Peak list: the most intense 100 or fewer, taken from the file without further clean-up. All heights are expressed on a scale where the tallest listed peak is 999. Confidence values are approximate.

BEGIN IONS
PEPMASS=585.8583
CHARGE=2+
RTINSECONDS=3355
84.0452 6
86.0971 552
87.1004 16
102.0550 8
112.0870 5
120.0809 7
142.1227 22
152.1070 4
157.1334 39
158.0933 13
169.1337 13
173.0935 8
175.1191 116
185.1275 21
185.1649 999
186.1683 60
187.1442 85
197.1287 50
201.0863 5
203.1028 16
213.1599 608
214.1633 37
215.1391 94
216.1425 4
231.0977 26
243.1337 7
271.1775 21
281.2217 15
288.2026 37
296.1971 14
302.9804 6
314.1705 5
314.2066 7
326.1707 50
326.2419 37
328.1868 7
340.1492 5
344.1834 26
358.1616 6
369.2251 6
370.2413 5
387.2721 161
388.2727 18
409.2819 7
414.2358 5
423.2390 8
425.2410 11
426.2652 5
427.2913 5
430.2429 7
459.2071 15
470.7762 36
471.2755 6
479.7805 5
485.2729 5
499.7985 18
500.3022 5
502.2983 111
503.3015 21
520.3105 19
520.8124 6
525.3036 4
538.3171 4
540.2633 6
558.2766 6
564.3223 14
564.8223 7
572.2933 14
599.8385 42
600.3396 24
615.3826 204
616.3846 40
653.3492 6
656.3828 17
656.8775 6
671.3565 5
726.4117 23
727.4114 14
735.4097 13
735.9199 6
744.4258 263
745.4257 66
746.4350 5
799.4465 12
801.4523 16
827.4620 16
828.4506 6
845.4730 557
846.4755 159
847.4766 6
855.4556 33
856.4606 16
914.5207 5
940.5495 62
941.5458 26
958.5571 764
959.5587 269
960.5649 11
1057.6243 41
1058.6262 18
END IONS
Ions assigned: 175.1191: y1 | 288.2026: y2 | 387.2721: y3 | 502.2983: y4 | 615.3826: y5 | 744.4258: y6 | 845.4730: y7 | 423.2390: y7 2+ | 958.5571: y8 | 479.7805: y8 2+ | 1057.6243: y9 | 213.1599: b2 | 326.2419: b3 | 427.2913: b4 | 158.0933: y1-NH3 | 271.1775: y2-NH3 | 370.2413: y3-NH3 | 485.2729: y4-NH3 | 726.4117: y6-H2O | 827.4620: y7-H2O | 828.4506: y7-NH3 | 414.2358: y7-H2O 2+ | 940.5495: y8-H2O | 470.7762: y8-H2O 2+ | 520.3105: y9-H2O 2+ | 409.2819: b4-H2O | 185.1649: a2 | 187.1442: internal-LT-CO | 197.1287: internal-LT-H2O | 203.1028: internal-TE-CO | 215.1391: internal-LT | 231.0977: internal-TE | 243.1337: internal-EL | 296.1971: internal-VLT-H2O | 314.2066: internal-VLT | 326.1707: internal-LTE-H2O | 328.1868: internal-LDV | 340.1492: internal-ELD-H2O | 344.1834: internal-LTE | 358.1616: internal-ELD | 459.2071: internal-TELD | 84.0452: Imm-E-H2O | 86.0971: Imm-L/I | 102.0550: Imm-E | 112.0870: Imm-R-NH3 | 87.1004: Imm-L/I isotope | 186.1683: a2 isotope | 214.1633: b2 isotope | 216.1425: internal-LT isotope | 388.2727: y3 isotope | 471.2755: y8-H2O 2+ isotope | 503.3015: y4 isotope | 520.8124: y9-H2O 2+ isotope | 616.3846: y5 isotope | 727.4114: y6-H2O isotope | 745.4257: y6 isotope | 746.4350: y6 2nd isotope | 846.4755: y7 isotope | 847.4766: y7 2nd isotope | 941.5458: y8-H2O isotope | 959.5587: y8 isotope | 960.5649: y8 2nd isotope | 1058.6262: y9 isotope
Peptide candidates:
  LVLTELDVLR, 99%
Error: +0.1 ppm
Intensity explained: 93%
Cleavages seen: 9 of 9
Protein's organism: Frankia alni
Neutral mass: 1169.702 Da

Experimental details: Taxon: Frankia alni ACN14a. Sample conditions: strain: ACN14a. Protease used: trypsin. Run on Q Exactive.